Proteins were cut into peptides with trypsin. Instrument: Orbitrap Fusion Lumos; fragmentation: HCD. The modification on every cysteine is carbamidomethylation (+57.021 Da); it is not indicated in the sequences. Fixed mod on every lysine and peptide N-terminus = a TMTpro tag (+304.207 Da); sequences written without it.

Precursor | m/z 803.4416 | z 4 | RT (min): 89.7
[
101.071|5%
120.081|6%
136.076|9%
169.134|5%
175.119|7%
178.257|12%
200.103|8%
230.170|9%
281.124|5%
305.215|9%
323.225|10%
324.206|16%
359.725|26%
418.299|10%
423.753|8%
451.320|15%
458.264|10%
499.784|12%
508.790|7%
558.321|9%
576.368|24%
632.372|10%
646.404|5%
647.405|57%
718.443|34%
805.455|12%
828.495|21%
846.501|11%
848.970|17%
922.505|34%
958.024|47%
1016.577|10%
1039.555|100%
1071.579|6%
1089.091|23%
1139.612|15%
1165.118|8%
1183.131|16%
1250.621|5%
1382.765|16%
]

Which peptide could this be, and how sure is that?
LSAAAQSTVYAFSARPLTGGEPVSLGSLR (99%)

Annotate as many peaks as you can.
imm(Q) at 101.07 | imm(F) at 120.08 | imm(Y) at 136.08 | y1 at 175.12 | AQ internal at 200.10 | tag ion at 305.22 | b1 at 418.30 | b3 at 576.37 | y6 at 632.37 | b4 at 647.41 | b5 at 718.44 | y16++ at 805.46 | y8 at 828.50 | b6 at 846.50 | y17++ at 848.97 | y18++ at 922.51 | y19++ at 958.02 | b8-H2O at 1016.58 | y20++ at 1039.56 | y11 at 1071.58 | y21++ at 1089.09 | y22++ at 1139.61 | y23++ at 1183.13 | y14 at 1382.77

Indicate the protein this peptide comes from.
Glutathione peroxidase 1 (Gpx1, P11352), residues 6 to 34.

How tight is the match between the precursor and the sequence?
Since the calculated m/z is 803.4415, the error works out to +0.1 ppm.

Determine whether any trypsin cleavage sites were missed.
Missed cleavages: none.

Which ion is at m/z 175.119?
That peak, m/z 175.119, is y1: the last residue (R), charge 1+.